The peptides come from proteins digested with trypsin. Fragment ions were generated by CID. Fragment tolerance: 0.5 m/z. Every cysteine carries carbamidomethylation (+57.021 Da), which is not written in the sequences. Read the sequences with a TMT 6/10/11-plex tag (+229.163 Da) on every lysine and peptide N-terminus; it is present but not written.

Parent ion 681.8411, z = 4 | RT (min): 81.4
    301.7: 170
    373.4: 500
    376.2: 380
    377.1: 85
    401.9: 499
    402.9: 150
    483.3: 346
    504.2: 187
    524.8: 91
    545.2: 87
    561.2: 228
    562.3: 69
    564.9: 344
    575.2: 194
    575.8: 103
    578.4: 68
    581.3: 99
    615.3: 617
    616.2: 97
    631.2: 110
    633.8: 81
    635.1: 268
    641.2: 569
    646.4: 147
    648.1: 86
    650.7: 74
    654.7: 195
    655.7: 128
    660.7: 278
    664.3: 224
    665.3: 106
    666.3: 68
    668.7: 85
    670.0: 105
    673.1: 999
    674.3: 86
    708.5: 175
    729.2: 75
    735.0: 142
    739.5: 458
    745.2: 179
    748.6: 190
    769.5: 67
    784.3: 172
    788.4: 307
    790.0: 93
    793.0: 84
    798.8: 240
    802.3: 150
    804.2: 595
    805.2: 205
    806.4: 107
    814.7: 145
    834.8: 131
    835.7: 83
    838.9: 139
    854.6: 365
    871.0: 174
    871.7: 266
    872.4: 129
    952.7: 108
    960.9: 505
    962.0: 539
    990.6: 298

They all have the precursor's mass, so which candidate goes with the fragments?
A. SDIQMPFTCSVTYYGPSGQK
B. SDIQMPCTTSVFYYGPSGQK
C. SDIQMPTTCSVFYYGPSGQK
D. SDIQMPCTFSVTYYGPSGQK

The peptide is SDIQMPFTCSVTYYGPSGQK (A). b and y ion matches: 19 for A, 14 for B, 14 for C and 17 for D.

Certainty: almost certain, 99%
Fragment ions: {"673.1": "b4", "615.3": "y9²⁺", "804.2": "b5", "962.0": "b14²⁺", "960.9": "y15²⁺", "373.4": "y5²⁺", "401.9": "y6²⁺", "739.5": "b11-H2O²⁺", "376.2": "y1", "483.3": "y7²⁺", "564.9": "y8²⁺", "788.4": "y12²⁺", "990.6": "b15²⁺", "798.8": "b12²⁺", "561.2": "y3", "805.2": "b5 M+1", "504.2": "y2", "745.2": "y5", "708.5": "y11²⁺", "784.3": "y6-H2O", "802.3": "y6", "838.9": "y13²⁺", "631.2": "y4-NH3", "545.2": "b3", "648.1": "y4", "377.1": "y1 M+1", "562.3": "y3 M+1"}